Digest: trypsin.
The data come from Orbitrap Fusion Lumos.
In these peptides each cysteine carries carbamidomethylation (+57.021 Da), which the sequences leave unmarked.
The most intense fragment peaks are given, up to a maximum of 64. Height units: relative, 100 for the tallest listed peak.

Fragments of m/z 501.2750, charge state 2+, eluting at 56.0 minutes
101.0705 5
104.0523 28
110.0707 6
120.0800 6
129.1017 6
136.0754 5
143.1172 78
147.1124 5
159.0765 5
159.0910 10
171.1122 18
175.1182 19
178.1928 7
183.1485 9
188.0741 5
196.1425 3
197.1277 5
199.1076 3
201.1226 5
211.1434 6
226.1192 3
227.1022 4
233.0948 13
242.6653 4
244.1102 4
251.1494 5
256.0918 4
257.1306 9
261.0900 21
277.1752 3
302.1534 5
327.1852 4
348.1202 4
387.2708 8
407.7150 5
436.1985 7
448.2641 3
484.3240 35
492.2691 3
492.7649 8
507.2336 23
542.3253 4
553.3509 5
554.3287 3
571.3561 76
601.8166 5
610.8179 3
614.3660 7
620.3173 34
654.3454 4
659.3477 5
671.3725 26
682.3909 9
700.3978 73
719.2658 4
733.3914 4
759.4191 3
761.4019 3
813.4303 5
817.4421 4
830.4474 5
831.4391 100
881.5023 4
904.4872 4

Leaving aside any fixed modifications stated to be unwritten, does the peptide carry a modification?
Modifications to report: none.

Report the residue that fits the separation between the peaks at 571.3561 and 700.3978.
The interval measures 129.0417 and matches glutamate (E), residue mass 129.0426.

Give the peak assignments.
175.12: y1 +R, 387.27: y3 +IV, 484.32: y4 +P, 242.67: y4²⁺, 571.36: y5 +S, 700.40: y6 +E, 831.44: y7 +M, 171.11: b2 +GI, 302.15: b3 +M, 554.33: y5-NH3, 277.18: y5-H2O²⁺, 682.39: y6-H2O, 813.43: y7-H2O, 143.12: a2, 492.27: p-H2O²⁺, 492.76: p-NH3²⁺, 183.15: internal-PI-CO, 211.14: internal-PI, 233.09: internal-ME-CO, 261.09: internal-ME, 348.12: internal-MES, 104.05: immonium M

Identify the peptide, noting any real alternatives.
GIMESPIVR (confident)
Likely also present: KVDLSQPLIATCR [z=3] - 436.20: y3, 507.23: y4, 620.32: y5, 671.37: b6, 881.50: b8